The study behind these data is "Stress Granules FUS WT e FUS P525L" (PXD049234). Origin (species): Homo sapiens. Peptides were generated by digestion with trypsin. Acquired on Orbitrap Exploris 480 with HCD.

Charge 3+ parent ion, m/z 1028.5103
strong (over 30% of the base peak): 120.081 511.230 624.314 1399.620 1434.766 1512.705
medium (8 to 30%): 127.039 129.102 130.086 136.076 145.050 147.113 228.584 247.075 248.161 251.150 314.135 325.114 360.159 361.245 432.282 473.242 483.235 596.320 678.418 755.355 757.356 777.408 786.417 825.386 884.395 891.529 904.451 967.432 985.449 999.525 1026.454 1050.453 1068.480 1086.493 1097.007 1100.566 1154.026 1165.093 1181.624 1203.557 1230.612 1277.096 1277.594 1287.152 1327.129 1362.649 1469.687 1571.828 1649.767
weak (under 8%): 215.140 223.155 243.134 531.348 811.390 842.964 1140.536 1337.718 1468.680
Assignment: [Gln->pyro-Glu]-QVYHLMETTPTDIHPDSMLNVFVALTK [very strong, 99%]
PTMs: cyclisation to pyroglutamate on the N-terminus; Molecular formula: C139H215N33O42S2; Bonds covered: 18 of 26; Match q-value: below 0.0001; Protein match: TBC1 domain family member 31 (TBC1D31, Q96DN5); Protein positions: 645-671; Observed mass: 3082.509 Da; Stretches of unproven order: Q1-H4, P10-D12, D16-L19
Matched peaks: 147.113 y1, 248.161 y2, 361.245 y3, 432.282 y4, 531.348 y5, 678.418 y6, 891.529 y8, 1337.718 y12, 1434.766 y13, 1571.828 y14, 786.417 y14^2+, 842.964 y15^2+, 999.525 y18^2+, 1100.566 y20^2+, 1165.093 y21^2+, 1230.612 y22^2+, 1287.152 y23^2+, 511.230 b4, 624.314 b5, 755.355 b6, 884.395 b7, 985.449 b8, 1086.493 b9, 1399.620 b12, 1512.705 b13, 1649.767 b14, 825.386 b14^2+, 1097.007 b19^2+, 1154.026 b20^2+, 1203.557 b21^2+, 1277.096 b22^2+, 129.102 y1-H2O, 130.086 y1-NH3, 777.408 y14-H2O^2+, 967.432 b8-H2O, 1068.480 b9-H2O, 483.235 a4, 596.320 a5, 215.140 internal LT, 223.155 internal HL-CO, 251.150 internal HL, 314.135 internal PTD, 120.081 imm F, 136.076 imm Y, 1277.594 b22^2+ iso1